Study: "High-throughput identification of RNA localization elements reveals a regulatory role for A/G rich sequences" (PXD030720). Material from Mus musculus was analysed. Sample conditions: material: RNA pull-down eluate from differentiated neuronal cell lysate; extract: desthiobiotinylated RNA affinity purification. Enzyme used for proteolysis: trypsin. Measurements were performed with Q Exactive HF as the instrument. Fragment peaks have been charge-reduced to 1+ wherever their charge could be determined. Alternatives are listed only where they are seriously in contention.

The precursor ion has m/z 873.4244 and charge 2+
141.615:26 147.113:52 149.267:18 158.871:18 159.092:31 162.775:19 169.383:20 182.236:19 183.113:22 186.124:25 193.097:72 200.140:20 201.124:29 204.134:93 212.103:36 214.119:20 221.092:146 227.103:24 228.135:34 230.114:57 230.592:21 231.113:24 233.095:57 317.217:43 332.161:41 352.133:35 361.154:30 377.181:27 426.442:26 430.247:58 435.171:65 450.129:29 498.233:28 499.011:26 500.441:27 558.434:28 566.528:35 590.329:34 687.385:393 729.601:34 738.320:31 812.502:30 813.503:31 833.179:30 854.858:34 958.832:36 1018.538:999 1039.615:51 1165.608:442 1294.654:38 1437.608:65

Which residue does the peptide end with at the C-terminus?
Lysine, K.

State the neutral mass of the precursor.
1744.834 Da, which is the difference m/z − 1.00728 multiplied by 2.

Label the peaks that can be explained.
147.113 -> y1 +K | 204.134 -> y2 +G | 317.217 -> y3 +L | 590.329 -> y5 +SW | 687.385 -> y6 +P | 1018.538 -> y9 +PSF | 1165.608 -> y10 +F | 221.092 -> b2 +GY | 352.133 -> b3 +M | 186.124 -> y2-H2O | 435.171 -> b4-H2O | 193.097 -> a2 | 212.103 -> internal-TQ-H2O | 230.114 -> internal-TQ | 233.095 -> internal-MT | 332.161 -> internal-FPS | 361.154 -> internal-MTQ | 377.181 -> internal-TQF | 159.092 -> imm. W

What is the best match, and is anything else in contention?
GYMTQFPSFPSWLGK
Confidence: 0.99

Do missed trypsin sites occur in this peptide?
Zero.

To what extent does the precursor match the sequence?
Error +3.4 ppm vs. calculated m/z 873.4214.

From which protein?
Replication factor C subunit 1 (Rfc1, P35601), residues 935 to 949.

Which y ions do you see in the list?
y1, y2, y3, y5, y6, y9 and y10.